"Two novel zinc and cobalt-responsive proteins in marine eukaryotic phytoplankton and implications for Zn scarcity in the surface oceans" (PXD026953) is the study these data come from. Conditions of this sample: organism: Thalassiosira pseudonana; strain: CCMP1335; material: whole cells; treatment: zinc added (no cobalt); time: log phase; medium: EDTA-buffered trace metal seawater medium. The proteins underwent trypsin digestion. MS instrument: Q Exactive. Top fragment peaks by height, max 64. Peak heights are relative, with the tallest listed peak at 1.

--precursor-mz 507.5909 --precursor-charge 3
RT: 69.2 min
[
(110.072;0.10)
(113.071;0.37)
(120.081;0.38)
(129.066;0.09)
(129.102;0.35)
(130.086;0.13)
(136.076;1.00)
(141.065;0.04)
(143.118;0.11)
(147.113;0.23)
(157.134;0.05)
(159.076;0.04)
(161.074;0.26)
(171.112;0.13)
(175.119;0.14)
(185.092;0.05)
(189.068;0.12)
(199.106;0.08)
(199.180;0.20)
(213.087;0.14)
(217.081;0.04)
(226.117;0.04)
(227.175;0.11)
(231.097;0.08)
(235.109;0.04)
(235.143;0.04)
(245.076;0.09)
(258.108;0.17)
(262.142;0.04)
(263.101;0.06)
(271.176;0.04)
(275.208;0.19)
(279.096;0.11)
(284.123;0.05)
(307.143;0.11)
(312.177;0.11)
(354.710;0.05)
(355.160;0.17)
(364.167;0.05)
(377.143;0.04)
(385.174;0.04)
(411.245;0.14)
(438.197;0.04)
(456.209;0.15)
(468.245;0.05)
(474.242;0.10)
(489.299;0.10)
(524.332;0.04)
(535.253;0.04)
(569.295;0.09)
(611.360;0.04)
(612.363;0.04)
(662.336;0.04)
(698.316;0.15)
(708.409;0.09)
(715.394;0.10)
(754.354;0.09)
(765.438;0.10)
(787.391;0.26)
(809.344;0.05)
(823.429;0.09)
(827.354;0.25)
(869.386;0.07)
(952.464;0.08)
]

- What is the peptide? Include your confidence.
  TPDAAIEGNYVDKK [0.99]

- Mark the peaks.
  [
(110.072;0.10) unknown
(113.071;0.37) unknown
(120.081;0.38) unknown
(129.066;0.09) unknown
(129.102;0.35) y1-H2O
(130.086;0.13) y1-NH3
(136.076;1.00) immonium Y
(141.065;0.04) unknown
(143.118;0.11) unknown
(147.113;0.23) y1
(157.134;0.05) unknown
(159.076;0.04) unknown
(161.074;0.26) unknown
(171.112;0.13) a2
(175.119;0.14) unknown
(185.092;0.05) unknown
(189.068;0.12) unknown
(199.106;0.08) b2
(199.180;0.20) unknown
(213.087;0.14) unknown
(217.081;0.04) unknown
(226.117;0.04) unknown
(227.175;0.11) unknown
(231.097;0.08) unknown
(235.109;0.04) unknown
(235.143;0.04) unknown
(245.076;0.09) unknown
(258.108;0.17) internal DAA
(262.142;0.04) unknown
(263.101;0.06) unknown
(271.176;0.04) unknown
(275.208;0.19) y2
(279.096;0.11) unknown
(284.123;0.05) internal PDA
(307.143;0.11) unknown
(312.177;0.11) unknown
(354.710;0.05) unknown
(355.160;0.17) internal PDAA
(364.167;0.05) unknown
(377.143;0.04) unknown
(385.174;0.04) b4
(411.245;0.14) unknown
(438.197;0.04) b5-H2O
(456.209;0.15) b5
(468.245;0.05) internal PDAAI
(474.242;0.10) unknown
(489.299;0.10) y4
(524.332;0.04) unknown
(535.253;0.04) unknown
(569.295;0.09) b6
(611.360;0.04) unknown
(612.363;0.04) unknown
(662.336;0.04) unknown
(698.316;0.15) unknown
(708.409;0.09) unknown
(715.394;0.10) unknown
(754.354;0.09) unknown
(765.438;0.10) unknown
(787.391;0.26) unknown
(809.344;0.05) unknown
(823.429;0.09) y7
(827.354;0.25) unknown
(869.386;0.07) b9
(952.464;0.08) y8
]
Likely also present: EEYDESGPSIVHR/3 at m/z 506.57, with y1 175.119, y2 312.177, y3 411.245, y4 524.332, y5 611.360, y6 708.409, y7 765.438